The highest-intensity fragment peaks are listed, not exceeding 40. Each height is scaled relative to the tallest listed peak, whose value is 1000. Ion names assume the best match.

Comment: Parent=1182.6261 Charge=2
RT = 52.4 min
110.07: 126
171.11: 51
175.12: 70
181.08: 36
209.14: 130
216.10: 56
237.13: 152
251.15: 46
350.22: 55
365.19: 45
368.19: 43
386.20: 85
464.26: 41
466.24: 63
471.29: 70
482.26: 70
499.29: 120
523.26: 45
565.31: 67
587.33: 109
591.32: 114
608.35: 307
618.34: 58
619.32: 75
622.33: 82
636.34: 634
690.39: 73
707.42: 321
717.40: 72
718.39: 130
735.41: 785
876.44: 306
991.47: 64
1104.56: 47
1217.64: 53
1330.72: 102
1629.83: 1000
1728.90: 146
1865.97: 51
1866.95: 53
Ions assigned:
m/z 110.07: Imm-H
m/z 171.11: b2
m/z 175.12: y1
m/z 209.14: int(HV-CO)
m/z 216.10: int(TN)
m/z 237.13: int(HV)
m/z 251.15: int(LH)
m/z 350.22: int(LHV)
m/z 365.19: int(NLH)
m/z 368.19: b4-H2O
m/z 386.20: b4
m/z 466.24: int(TNLH)
m/z 471.29: a5
m/z 482.26: b5-NH3
m/z 499.29: b5
m/z 587.33: y5
m/z 608.35: a6
m/z 618.34: b6-H2O
m/z 619.32: b6-NH3
m/z 636.34: b6
m/z 707.42: a7
m/z 717.40: b7-H2O
m/z 735.41: b7
m/z 876.44: y8
m/z 991.47: y9
m/z 1104.56: y10
m/z 1217.64: y11
m/z 1330.72: y12
m/z 1629.83: y15
m/z 1728.90: y16
m/z 1865.97: y17
Assignment: GITNLHVPSDIIIDASMPAMIR, probability 99%
Share of listed intensity explained: 89% | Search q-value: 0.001 | Source protein: Isopropylmalate dehydrogenase-like domain-containing protein (PCOR1329_LOCUS38274, A0ABN9TE90) | Residues: 679-700 | Residues the ladder does not order: G1-I2, T3-N4, P8-D10, A15-M17, P18-I21

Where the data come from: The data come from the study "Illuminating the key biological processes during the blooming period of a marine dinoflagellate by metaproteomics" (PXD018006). The sample material stems from Prorocentrum donghaiense. Trypsin digestion, Strata-X C18 desalting, high-pH reversed-phase fractionation into 10 fractions, each analysed twice by nano-LC-MS/MS on a Q Exactive HF, data-dependent top-30 acquisition, label-free. Conditions of this sample: material: cells (field phytoplankton); setting: coastal sea, dinoflagellate bloom area; extract: tryptic peptides, high-pH reversed-phase fraction. Proteolysis: trypsin. The instrument was Q Exactive HF, and the fragmentation method was HCD.